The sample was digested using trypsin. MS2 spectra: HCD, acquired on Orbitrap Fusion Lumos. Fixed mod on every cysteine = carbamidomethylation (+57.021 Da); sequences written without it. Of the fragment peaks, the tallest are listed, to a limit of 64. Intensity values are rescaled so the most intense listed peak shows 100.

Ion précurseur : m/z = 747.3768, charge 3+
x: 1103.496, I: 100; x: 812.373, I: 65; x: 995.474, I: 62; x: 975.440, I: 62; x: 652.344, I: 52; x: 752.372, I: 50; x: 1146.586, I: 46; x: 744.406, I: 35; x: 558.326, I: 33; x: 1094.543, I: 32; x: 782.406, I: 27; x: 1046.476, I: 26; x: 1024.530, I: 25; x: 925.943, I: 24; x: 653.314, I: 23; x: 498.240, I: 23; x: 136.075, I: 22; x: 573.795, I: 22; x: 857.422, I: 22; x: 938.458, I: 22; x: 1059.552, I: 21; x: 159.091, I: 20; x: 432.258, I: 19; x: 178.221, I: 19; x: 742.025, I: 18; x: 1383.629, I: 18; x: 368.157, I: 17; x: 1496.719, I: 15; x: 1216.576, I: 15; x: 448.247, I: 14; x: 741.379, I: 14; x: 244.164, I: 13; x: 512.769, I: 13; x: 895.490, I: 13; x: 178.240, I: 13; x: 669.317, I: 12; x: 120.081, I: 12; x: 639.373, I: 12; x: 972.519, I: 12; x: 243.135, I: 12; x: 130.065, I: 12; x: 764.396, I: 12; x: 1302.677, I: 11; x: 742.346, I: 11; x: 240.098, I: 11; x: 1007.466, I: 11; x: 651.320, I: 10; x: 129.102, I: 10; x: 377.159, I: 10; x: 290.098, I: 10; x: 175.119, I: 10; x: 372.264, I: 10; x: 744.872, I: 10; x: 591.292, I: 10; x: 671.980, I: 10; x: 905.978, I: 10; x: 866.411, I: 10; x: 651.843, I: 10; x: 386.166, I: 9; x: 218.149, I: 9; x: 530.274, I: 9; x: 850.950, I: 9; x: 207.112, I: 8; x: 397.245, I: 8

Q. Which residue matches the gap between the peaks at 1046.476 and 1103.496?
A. Taking the difference yields 57.020, in agreement with glycine (G), residue mass 57.021.

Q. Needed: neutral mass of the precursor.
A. Result 2239.109 Da; calc: (m/z − 1.00728) × 3.

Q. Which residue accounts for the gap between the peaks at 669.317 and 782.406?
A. Observed 113.089, residue mass 113.084, matched to leucine or isoleucine (L/I).

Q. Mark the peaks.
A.
  1103.496 y10+
  812.373 y7+
  975.440 y8+
  652.344 y6+
  782.406 b7+
  1046.476 y9+
  1024.530 b9+
  136.075 imm. Y
  432.258 y4+
  368.157 b3-H2O+
  1216.576 y11+
  741.379 precursor-H2O+++
  895.490 b8+
  669.317 b6+
  639.373 PSVLLE internal
  764.396 b7-H2O+
  240.098 b2-H2O+
  651.320 b6-H2O+
  175.119 y1+
  386.166 b3+
  397.245 PSVL internal

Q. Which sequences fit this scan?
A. EQQPSVLLELGAYCGYSAVR (prob. 99%)

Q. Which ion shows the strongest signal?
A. m/z 1103.496 represents y10+, namely the last 10 residues (GAYCGYSAVR), charge 1+.

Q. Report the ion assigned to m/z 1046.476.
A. At m/z 1046.476: y9+, corresponding to the last 9 residues (AYCGYSAVR), charge 1+.

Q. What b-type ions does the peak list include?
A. b3, b6, b7, b8 and b9.